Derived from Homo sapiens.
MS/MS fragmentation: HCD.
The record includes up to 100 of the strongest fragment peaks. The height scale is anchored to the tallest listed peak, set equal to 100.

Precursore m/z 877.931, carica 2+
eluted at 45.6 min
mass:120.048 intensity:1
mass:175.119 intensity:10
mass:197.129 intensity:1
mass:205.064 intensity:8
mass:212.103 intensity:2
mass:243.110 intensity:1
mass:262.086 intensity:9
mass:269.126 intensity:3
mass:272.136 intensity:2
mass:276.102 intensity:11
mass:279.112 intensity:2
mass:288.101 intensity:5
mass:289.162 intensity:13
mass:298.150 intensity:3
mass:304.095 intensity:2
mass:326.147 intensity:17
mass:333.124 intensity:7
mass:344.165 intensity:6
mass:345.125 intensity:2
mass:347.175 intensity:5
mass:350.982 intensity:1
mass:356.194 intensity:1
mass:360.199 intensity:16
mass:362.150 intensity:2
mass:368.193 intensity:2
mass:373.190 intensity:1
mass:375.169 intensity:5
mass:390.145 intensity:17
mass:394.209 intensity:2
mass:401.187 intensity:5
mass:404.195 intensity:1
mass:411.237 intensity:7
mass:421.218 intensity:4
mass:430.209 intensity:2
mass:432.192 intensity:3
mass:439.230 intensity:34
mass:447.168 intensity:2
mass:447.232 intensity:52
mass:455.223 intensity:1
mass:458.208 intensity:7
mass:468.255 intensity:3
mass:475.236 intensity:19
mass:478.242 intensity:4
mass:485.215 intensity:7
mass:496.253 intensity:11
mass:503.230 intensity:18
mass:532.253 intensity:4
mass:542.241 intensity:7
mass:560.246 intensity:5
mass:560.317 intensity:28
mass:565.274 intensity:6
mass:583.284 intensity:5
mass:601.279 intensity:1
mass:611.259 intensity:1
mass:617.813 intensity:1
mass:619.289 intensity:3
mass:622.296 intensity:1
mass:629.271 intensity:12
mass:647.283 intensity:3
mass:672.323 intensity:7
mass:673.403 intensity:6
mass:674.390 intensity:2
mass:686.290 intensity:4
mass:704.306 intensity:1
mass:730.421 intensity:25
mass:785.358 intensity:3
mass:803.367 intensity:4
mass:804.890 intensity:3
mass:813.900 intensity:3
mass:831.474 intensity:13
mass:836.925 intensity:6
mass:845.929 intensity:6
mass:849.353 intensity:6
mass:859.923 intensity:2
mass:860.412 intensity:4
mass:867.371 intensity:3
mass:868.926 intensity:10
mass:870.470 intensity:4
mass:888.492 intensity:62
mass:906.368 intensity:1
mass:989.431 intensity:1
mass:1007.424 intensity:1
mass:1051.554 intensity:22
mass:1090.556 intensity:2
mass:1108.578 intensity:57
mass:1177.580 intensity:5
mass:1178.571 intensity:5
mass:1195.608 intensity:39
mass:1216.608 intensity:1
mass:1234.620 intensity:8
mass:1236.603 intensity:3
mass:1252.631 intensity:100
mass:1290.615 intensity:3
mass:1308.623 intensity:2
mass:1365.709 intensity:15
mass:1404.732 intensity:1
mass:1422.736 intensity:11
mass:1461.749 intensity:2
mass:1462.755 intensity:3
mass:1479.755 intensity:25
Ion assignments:
- y1, 175.119
- y2, 289.162
- y3, 360.199
- y4, 447.232
- y5, 560.317
- y6, 673.403
- y7, 730.421
- y8, 831.474
- y9, 888.492
- y10, 1051.554
- y11, 1108.578
- y12, 1195.608
- y13, 1252.631
- y14, 1365.709
- y15, 1422.736
- y16, 1479.755
- y17^2+, 813.900
- b3, 276.102
- b4, 333.124
- b5, 390.145
- b6, 503.230
- b7, 560.246
- b8, 647.283
- b9, 704.306
- b10, 867.371
- b15, 1308.623
- y2-NH3, 272.136
- y4-NH3, 430.209
- y11-H2O, 1090.556
- y13-H2O, 1234.620
- y13-H2O^2+, 617.813
- y15-H2O, 1404.732
- y16-H2O, 1461.749
- y17-H2O^2+, 804.890
- b3-CH4SO, 212.103
- b4-CH4SO, 269.126
- b5-CH4SO, 326.147
- b6-CH4SO, 439.230
- b6-H2O, 485.215
- b7-CH4SO, 496.253
- b7-H2O, 542.241
- b8-CH4SO, 583.284
- b8-H2O, 629.271
- b9-H2O, 686.290
- b10-CH4SO, 803.367
- b10-H2O, 849.353
- b12-H2O, 1007.424
- b15-H2O, 1290.615
- a5, 362.150
- a6, 475.236
- a7, 532.253
- a8, 619.289
- prec-CH4SO^2+, 845.929
- prec-H2O^2+, 868.926
- int. M(ox)G, 205.064
- int. M(ox)GG, 262.086
- int. M(ox)GGL, 375.169
Leading candidate: GAM(ox)GGLGSGYGTGLLSANR (confident, 99%)
Calculated monoisotopic mass: 1753.8417 Da
Bonds covered: 17 of 18
Protein: Transcription factor 4 (TCF4, P15884)
Location: 428-446
Residues the ladder does not order: G1-A2